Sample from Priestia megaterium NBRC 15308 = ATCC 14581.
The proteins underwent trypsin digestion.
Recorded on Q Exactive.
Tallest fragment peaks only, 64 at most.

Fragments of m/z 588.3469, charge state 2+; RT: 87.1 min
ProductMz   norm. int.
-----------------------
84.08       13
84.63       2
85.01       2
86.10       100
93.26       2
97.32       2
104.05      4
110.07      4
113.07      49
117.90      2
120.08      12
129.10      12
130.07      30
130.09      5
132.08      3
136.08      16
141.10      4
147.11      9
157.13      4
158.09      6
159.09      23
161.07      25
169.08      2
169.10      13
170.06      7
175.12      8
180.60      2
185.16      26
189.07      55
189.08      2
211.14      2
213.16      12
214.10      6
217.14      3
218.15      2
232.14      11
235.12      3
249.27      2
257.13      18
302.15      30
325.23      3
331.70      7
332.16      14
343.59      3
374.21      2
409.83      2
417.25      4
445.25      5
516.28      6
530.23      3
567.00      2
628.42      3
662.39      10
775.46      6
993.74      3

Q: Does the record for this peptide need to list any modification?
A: None to report.

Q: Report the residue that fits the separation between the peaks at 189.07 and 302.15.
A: Measured gap 113.08 versus residue mass 113.08: a match to leucine or isoleucine (L/I).

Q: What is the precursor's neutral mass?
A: The calculation (m/z − 1.00728) × 2 returns 1174.679 Da.

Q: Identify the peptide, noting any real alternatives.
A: GMLVLPAYLAK
Estimated probability: 99%

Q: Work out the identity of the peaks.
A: imm. K-NH3 at 84.08, imm. L/I at 86.10, imm. M at 104.05, y1-H2O at 129.10, y1-NH3 at 130.09, imm. Y at 136.08, int. PA-CO at 141.10, y1 at 147.11, a2 at 161.07, int. PA at 169.10, int. LV-CO at 185.16, b2 at 189.07, int. LP at 211.14, int. LV at 213.16, y2 at 218.15, b3 at 302.15, y6²⁺ at 331.70, int. PAY at 332.16, int. LPAY at 445.25, int. PAYLA at 516.28, y6 at 662.39, y7 at 775.46

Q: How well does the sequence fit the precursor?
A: The error is +0.7 ppm relative to the theoretical m/z of 588.3465.

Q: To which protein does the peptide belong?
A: Helicase IV (helD, A0A0B6AJ42), residues 702 to 712.

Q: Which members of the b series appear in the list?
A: b2 and b3.

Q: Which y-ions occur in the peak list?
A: y1, y2, y6 and y7.